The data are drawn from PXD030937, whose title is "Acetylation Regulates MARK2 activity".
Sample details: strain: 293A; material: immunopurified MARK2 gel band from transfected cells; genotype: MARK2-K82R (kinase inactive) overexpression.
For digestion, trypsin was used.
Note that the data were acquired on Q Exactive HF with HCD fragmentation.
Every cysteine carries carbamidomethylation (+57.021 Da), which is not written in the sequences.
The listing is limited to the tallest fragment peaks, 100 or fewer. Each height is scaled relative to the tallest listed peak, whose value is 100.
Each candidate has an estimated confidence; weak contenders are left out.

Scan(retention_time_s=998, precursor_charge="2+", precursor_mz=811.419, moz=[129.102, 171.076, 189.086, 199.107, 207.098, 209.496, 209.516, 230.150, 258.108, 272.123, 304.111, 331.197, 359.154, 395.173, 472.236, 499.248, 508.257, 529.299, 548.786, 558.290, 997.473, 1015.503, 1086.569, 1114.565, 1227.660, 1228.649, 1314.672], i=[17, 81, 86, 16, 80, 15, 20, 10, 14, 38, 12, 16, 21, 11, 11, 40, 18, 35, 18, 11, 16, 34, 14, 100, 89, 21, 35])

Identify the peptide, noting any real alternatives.
KTTPTPSTNSVLSTST
Estimated confidence: 0.99

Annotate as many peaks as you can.
207.098 (y2); 395.173 (y4); 508.257 (y5); 230.150 (b2); 331.197 (b3); 529.299 (b5); 1015.503 (b10); 1114.565 (b11); 1227.660 (b12); 1314.672 (b13); 189.086 (y2-H2O); 499.248 (b10-H2O²⁺); 548.786 (b11-H2O²⁺); 1086.569 (a11); 199.107 (int. TP)

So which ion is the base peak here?
That peak, m/z 1114.565, is b11: the first 11 residues (KTTPTPSTNSV), charge 1+.

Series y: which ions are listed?
y2, y4 and y5.

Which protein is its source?
Serine/threonine-protein kinase MARK2 (MARK2, Q7KZI7), residues 465 to 480.